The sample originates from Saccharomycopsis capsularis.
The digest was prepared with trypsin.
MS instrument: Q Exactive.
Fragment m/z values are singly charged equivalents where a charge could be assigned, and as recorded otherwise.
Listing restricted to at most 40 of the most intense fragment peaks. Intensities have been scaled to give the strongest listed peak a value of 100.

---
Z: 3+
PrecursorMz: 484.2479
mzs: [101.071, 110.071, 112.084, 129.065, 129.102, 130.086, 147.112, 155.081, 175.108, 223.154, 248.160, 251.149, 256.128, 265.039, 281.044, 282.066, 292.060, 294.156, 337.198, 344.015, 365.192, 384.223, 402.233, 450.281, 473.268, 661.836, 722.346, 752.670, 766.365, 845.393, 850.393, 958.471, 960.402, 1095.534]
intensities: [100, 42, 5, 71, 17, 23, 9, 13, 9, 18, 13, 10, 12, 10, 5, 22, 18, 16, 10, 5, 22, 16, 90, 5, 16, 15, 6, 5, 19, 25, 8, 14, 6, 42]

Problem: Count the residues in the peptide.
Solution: Residue count: 15.

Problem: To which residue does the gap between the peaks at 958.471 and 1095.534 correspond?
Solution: The match is histidine (H): gap 137.063, residue mass 137.059.

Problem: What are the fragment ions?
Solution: 147.112 is y1, 248.160 is y2, 402.233 is y4, 473.268 is y5, 845.393 is y8, 958.471 is y9, 1095.534 is y10, 661.836 is y13 2+, 129.065 is b2, 850.393 is b9, 129.102 is y1-H2O, 130.086 is y1-NH3, 384.223 is y4-H2O, 101.071 is a2, 155.081 is int PG, 223.154 is int HI-CO, 251.149 is int HI, 256.128 is int PGT, 294.156 is int GVH, 365.192 is int AGVH, 110.071 is immonium H

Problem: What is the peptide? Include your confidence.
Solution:
1) GAAGVHIEDQAPGTK, 99%

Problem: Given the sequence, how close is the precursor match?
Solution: A theoretical m/z of 484.2477 puts the error at +0.5 ppm.

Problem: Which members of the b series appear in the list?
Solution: b2 and b9.

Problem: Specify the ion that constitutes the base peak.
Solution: Ion: a2. m/z: 101.071. Corresponds to the first 2 residues (GA), charge 1+, minus CO.